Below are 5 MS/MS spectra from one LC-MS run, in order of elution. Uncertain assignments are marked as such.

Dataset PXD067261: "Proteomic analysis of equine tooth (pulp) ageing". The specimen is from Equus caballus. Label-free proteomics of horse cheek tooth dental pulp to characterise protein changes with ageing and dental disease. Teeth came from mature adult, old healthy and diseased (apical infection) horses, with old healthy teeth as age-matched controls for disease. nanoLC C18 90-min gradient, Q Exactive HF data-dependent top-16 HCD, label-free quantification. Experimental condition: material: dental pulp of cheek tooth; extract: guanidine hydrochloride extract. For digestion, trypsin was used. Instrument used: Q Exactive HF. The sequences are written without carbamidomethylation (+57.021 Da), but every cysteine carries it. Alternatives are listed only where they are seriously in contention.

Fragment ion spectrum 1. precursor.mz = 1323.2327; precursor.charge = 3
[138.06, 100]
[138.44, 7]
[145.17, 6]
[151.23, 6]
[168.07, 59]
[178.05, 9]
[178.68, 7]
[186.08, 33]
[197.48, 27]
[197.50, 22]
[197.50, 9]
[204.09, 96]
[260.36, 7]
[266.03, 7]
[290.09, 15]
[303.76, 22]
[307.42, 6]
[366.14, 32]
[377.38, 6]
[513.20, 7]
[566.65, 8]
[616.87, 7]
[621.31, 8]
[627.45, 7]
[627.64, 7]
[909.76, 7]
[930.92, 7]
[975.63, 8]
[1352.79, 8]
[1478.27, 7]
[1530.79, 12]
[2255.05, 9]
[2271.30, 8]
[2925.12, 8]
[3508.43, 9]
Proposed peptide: unknown

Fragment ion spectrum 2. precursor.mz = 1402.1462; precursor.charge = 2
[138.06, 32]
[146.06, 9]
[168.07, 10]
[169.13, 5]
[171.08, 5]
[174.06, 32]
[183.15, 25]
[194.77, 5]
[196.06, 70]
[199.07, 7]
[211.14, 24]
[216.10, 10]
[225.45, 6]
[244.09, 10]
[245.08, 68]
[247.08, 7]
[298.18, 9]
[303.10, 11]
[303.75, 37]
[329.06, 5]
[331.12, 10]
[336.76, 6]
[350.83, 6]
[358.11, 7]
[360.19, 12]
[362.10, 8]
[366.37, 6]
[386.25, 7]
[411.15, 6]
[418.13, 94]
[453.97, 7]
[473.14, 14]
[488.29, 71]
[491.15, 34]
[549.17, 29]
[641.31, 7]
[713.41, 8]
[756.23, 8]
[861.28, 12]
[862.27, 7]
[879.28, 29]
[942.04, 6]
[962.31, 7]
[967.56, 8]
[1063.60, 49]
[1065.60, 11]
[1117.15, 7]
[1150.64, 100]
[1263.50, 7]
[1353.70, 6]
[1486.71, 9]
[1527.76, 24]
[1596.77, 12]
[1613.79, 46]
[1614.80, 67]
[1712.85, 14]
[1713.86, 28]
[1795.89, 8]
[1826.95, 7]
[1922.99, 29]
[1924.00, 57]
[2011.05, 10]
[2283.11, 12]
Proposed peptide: not identified

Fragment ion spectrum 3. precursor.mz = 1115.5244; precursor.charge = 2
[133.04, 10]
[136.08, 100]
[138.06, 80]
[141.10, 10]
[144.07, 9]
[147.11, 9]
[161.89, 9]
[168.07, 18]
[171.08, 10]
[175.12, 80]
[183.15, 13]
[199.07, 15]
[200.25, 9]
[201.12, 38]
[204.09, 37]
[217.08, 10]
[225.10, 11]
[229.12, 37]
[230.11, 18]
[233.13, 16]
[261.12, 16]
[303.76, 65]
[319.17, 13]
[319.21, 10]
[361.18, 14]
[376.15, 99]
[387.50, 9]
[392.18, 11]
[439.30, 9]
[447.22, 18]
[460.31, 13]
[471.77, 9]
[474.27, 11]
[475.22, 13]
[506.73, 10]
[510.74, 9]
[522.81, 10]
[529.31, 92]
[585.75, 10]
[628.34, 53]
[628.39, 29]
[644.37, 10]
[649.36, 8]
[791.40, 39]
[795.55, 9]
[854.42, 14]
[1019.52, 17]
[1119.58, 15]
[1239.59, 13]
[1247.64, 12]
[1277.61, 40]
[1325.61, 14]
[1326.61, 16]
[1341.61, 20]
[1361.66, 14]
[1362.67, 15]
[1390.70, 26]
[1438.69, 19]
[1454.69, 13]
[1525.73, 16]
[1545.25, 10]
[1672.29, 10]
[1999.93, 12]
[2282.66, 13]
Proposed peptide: unassigned
Some peaks fit a peptide that may have been co-isolated: DLYANNVLSGGTTMYPGIADR [z=2] - 175.12 -> y1, 229.12 -> b2, 361.18 -> y3, 392.18 -> b3, 628.34 -> y6, 791.40 -> y7, 1325.61 -> y13, 1438.69 -> y14

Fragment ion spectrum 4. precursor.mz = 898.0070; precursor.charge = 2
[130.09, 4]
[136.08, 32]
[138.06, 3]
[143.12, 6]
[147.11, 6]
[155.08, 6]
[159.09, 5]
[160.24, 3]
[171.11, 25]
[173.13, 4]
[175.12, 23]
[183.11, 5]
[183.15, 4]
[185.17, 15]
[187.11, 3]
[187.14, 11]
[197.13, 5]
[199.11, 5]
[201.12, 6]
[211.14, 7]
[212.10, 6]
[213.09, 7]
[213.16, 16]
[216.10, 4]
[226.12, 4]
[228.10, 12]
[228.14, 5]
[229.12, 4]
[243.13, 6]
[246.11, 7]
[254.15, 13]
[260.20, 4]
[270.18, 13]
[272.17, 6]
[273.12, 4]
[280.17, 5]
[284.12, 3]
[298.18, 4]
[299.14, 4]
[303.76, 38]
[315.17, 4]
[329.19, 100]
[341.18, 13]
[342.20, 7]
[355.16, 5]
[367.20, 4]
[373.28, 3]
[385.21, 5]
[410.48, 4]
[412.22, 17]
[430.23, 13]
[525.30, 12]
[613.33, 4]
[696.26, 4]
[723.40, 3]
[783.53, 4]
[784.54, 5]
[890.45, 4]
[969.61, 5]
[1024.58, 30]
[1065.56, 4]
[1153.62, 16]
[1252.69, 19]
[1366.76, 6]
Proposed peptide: SGTLALVEPLVASLDPGR 90%
PTMs: none | Theoretical neutral mass: 1793.9887 Da | Stretches of unproven order: S1-T3, L4-A5, P9-D15, P16-G17
Annotated peaks: 329.19 -> y3, 1024.58 -> y10, 171.11 -> VA internal, 175.12 -> y1, 1252.69 -> y12, 412.22 -> b5-H2O, 1153.62 -> y11, 213.16 -> LV internal, 185.17 -> LV-CO internal, 430.23 -> b5, 341.18 -> b4-H2O, 228.10 -> b3-H2O, 525.30 -> b6-H2O, 211.14 -> PL internal, 342.20 -> LVE internal, 246.11 -> b3, 213.09 -> DP internal, 155.08 -> PG internal, 143.12 -> VA-CO internal, 201.12 -> SL internal, 183.11 -> SL-H2O internal, 183.15 -> PL-CO internal, 229.12 -> VE internal, 173.13 -> SL-CO internal

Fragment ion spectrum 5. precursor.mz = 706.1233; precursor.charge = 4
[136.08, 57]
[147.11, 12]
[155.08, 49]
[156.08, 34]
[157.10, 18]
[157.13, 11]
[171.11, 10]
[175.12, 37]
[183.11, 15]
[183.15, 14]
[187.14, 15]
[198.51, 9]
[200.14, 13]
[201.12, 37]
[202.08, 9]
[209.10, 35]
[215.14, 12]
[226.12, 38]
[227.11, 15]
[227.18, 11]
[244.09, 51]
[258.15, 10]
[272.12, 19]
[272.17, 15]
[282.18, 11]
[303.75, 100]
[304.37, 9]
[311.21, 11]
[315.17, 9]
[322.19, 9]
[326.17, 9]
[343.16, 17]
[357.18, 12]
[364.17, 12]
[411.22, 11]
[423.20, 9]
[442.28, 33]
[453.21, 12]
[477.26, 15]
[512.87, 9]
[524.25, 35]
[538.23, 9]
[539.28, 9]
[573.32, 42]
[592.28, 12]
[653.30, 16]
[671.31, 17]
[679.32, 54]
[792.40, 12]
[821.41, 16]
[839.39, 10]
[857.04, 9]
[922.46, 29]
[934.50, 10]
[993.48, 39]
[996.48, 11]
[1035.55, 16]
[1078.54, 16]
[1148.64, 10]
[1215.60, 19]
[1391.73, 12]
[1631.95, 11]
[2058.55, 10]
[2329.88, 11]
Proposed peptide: no confident match